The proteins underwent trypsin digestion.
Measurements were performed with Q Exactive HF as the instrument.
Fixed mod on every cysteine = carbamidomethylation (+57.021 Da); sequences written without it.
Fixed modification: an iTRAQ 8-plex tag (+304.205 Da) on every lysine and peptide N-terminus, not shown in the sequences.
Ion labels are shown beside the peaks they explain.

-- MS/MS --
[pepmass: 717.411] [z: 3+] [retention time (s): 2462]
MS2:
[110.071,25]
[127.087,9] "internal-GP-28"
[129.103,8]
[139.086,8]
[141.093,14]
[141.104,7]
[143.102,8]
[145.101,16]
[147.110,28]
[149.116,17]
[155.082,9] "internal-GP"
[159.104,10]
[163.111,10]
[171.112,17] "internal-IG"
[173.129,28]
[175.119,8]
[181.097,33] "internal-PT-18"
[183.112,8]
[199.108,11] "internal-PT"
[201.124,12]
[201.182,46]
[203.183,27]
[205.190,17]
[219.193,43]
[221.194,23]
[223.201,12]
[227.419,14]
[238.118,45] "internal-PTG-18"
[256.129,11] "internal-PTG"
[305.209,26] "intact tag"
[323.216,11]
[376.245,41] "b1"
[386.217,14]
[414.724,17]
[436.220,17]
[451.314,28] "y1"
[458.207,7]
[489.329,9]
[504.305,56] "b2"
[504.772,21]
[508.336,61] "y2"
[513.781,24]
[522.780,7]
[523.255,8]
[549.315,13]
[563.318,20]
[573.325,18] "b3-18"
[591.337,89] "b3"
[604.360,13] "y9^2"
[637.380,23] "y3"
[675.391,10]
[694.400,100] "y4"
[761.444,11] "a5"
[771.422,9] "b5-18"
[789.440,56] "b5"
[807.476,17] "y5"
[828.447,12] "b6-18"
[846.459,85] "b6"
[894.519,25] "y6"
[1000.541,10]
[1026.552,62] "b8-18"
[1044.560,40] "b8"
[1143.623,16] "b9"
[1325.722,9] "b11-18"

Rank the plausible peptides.
AQSPTGPTVLSIGEGK - confident, 99%

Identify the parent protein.
Dopamine beta-hydroxylase (DBH, A0A452EQF4), residues 600 to 615; it is shared, with other genes numbering 1.